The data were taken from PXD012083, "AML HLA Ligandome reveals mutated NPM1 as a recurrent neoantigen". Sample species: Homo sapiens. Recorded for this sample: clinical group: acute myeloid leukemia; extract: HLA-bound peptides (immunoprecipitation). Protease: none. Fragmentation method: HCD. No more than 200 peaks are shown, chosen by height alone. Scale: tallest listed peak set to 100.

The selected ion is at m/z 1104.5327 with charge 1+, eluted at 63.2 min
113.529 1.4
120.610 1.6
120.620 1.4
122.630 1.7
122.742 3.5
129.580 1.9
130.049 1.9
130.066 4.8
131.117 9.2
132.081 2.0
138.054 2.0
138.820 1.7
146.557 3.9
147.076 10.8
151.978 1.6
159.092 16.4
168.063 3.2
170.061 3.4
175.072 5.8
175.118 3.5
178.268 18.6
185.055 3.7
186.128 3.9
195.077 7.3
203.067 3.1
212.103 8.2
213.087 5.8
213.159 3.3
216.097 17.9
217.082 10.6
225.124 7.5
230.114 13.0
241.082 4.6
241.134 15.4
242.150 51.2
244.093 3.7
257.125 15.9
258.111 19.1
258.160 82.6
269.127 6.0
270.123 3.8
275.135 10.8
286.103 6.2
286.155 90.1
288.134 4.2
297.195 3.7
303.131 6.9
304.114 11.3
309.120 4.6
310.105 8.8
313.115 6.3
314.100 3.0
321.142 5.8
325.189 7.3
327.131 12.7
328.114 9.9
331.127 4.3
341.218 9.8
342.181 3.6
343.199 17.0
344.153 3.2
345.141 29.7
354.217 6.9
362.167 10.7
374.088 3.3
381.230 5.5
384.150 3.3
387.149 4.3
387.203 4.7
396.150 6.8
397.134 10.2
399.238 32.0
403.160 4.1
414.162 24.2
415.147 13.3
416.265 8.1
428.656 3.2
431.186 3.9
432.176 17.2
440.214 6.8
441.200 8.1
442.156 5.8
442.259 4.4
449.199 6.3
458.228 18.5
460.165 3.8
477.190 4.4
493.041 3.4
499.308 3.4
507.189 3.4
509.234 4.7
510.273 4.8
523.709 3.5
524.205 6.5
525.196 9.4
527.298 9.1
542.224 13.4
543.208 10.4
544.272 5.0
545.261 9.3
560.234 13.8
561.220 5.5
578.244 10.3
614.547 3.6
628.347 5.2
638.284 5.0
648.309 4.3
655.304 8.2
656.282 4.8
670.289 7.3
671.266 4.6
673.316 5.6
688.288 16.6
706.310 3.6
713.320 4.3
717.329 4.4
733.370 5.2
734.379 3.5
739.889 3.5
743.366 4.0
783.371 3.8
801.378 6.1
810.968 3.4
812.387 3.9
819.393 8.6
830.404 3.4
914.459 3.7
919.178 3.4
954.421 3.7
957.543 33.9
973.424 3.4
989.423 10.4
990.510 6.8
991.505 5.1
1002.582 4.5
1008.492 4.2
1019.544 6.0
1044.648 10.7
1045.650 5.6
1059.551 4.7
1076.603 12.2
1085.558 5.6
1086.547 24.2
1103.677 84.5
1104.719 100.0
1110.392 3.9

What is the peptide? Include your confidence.
WVLQTDSQQ
Confidence: 0.99

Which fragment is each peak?
286.16  b_2
258.16  a_2
399.24  b_3
345.14  int(QTD)
458.23  int(LQTD)
432.18  int(QTDS)
343.20  int(LQT)
688.29  y_6-H2O
159.09  Imm-W
257.13  y_2-H2O
560.23  y_5-H2O
327.13  int(QTD-H2O)
304.11  int(TDS)
147.08  y_1
275.14  y_2
362.17  y_3
578.24  y_5
341.22  int(VLQ)
527.30  b_4
819.39  y_7
325.19  int(LQT-H2O)
313.12  int(DSQ-H2O)
286.10  int(TDS-H2O)
801.38  y_7-H2O
561.22  y_5-NH3
628.35  b_5
510.27  b_4-NH3
477.19  y_4
331.13  int(DSQ)
743.37  b_6
812.39  b_7-H2O
460.17  y_4-NH3
706.31  y_6
830.40  b_7

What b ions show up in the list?
b2, b3, b4, b5, b6 and b7.

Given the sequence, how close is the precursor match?
The mass error is +0.6 ppm, as the calculated m/z is 1104.5320.

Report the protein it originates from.
Leucine-rich repeat-containing protein 59 (LRRC59, Q96AG4), residues 299 to 307.